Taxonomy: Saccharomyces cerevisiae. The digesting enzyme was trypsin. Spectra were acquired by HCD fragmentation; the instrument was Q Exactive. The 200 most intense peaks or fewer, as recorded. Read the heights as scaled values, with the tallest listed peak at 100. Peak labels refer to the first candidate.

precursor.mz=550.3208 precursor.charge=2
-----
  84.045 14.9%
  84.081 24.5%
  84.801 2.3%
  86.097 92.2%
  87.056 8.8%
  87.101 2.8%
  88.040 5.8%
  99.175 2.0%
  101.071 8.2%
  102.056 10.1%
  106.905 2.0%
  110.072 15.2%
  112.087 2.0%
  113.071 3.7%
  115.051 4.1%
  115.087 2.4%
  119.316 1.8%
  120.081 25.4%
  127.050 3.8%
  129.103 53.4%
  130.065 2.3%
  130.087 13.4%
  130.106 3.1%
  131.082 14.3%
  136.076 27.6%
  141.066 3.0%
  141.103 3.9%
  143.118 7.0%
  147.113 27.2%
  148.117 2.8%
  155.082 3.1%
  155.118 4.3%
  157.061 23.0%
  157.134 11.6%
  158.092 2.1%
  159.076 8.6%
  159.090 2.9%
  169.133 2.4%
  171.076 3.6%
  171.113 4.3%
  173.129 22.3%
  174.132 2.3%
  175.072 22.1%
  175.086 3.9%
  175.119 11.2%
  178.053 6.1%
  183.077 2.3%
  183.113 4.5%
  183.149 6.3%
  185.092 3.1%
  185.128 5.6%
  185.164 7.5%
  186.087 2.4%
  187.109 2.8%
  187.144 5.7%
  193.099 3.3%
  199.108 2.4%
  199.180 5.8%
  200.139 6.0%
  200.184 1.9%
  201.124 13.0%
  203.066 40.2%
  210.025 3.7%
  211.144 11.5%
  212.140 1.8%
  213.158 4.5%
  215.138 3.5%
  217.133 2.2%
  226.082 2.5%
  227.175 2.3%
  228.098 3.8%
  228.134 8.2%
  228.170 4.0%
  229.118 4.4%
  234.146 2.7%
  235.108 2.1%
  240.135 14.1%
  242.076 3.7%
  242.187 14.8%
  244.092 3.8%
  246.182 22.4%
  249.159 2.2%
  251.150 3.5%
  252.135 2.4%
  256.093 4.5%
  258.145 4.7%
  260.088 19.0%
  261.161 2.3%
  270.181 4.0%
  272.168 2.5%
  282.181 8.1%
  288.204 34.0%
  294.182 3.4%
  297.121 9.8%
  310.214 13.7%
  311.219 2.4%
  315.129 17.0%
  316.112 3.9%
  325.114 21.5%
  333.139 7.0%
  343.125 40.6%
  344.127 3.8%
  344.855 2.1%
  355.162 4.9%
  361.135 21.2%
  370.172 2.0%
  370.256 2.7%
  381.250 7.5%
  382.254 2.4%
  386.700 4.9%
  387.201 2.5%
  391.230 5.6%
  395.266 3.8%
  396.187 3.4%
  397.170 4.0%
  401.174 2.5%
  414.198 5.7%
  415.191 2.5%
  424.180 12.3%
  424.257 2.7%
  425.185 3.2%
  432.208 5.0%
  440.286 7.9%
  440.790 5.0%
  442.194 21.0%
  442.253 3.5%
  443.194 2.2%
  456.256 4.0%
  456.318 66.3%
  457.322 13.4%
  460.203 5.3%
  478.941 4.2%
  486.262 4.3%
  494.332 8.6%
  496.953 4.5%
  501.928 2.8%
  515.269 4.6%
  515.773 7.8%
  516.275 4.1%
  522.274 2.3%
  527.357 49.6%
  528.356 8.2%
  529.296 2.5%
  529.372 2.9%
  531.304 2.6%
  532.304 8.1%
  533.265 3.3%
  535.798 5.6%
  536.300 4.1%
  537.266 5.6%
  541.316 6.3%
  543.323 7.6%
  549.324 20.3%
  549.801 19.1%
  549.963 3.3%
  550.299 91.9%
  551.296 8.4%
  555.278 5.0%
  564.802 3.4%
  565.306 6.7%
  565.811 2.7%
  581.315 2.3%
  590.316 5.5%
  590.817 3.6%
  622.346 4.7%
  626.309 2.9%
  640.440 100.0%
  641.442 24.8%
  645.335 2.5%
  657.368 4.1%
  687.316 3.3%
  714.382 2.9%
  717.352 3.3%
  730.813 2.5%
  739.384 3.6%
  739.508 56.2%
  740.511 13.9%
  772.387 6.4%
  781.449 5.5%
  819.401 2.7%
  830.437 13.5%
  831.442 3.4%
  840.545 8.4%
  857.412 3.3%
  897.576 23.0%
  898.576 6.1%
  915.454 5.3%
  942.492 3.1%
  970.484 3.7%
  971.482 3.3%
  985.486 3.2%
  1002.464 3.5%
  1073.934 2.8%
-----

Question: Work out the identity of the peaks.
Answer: 84.081 imm K-NH3, 86.097 imm L/I, 87.101 imm L/I iso1, 88.040 imm D, 129.103 y1-H2O, 130.087 y1-NH3, 130.106 y1-H2O iso1, 131.082 int(GT-CO), 141.066 int(GT-H2O), 147.113 y1, 148.117 y1 iso1, 157.134 int(LA-CO), 159.076 int(GT), 173.129 int(TV-CO), 174.132 int(TV-CO) iso1, 175.072 a2, 183.113 int(TV-H2O), 183.149 int(PI-CO), 185.128 int(LA), 185.164 int(VL-CO), 201.124 int(TV), 203.066 b2, 211.144 int(PI), 213.158 int(VL), 228.170 y2-H2O, 240.135 int(GTV-H2O), 242.076 b3-H2O, 246.182 y2, 258.145 int(GTV), 260.088 b3, 282.181 int(LAP), 310.214 int(PIV), 311.219 int(PIV) iso1, 333.139 a4, 343.125 b4-H2O, 344.127 b4-H2O iso1, 361.135 b4, 370.256 y7^2, 381.250 int(VLAP), 382.254 int(VLAP) iso1, 395.266 int(LAPI), 432.208 a5, 440.286 y9-H2O^2, 440.790 y9-H2O^2 iso1, 442.194 b5-H2O, 443.194 b5-H2O iso1, 456.318 y4, 457.322 y4 iso1, 460.203 b5, 527.357 y5, 528.356 y5 iso1, 541.316 p-H2O^2, 555.278 b6-H2O, 626.309 b7-H2O, 640.440 y6, 641.442 y6 iso1, 739.508 y7, 740.511 y7 iso1, 897.576 y9, 898.576 y9 iso1

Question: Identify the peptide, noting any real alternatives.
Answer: SDGTVLAPIVK (0.99)

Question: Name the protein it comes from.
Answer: Transposon Ty2-LR2 Gag-Pol polyprotein (TY2B-LR2, P0C2J5), residues 545 to 555 (shared; other genes: 37).

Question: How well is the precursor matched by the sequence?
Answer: Taking 550.3215 as the calculated m/z, the error equals -1.3 ppm.